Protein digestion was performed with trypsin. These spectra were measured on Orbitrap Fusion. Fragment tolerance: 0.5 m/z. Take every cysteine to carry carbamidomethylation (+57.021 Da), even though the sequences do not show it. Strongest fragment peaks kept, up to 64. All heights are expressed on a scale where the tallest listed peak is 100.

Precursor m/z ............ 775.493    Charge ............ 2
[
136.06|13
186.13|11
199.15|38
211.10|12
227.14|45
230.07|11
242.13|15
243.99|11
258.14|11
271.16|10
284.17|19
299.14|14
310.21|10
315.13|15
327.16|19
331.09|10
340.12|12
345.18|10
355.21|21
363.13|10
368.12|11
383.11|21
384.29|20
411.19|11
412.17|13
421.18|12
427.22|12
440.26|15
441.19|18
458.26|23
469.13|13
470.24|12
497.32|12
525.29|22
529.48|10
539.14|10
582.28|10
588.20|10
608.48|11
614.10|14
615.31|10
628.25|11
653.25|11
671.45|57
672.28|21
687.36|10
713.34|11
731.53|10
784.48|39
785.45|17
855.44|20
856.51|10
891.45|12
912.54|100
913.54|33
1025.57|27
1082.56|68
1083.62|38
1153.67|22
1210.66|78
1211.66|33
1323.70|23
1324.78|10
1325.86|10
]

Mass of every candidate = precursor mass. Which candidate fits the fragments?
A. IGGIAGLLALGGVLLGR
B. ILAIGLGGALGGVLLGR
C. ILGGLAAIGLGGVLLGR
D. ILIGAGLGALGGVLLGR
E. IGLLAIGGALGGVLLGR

Best fit: D

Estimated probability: 99%
Fragment assignments:
m/z 912.54: y(10)
m/z 1210.66: y(14)
m/z 1082.56: y(12)
m/z 671.45: y(7)
m/z 227.14: b(2)
m/z 784.48: y(8)
m/z 199.15: a(2)
m/z 1083.62: y(12) 13C
m/z 1211.66: y(14) 13C
m/z 913.54: y(10) 13C
m/z 1025.57: y(11)
m/z 458.26: y(4)
m/z 1323.70: y(15)
m/z 525.29: b(6)
m/z 1153.67: y(13)
m/z 672.28: y(7) 13C
m/z 855.44: y(9)
m/z 327.16: y(3)-H2O
m/z 441.19: y(4)-NH3
m/z 785.45: y(8) 13C
m/z 440.26: a(5) or y(4)-H2O
m/z 497.32: a(6)
m/z 340.12: b(3)
m/z 345.18: y(3)
m/z 1324.78: y(15) 13C
m/z 856.51: y(9) 13C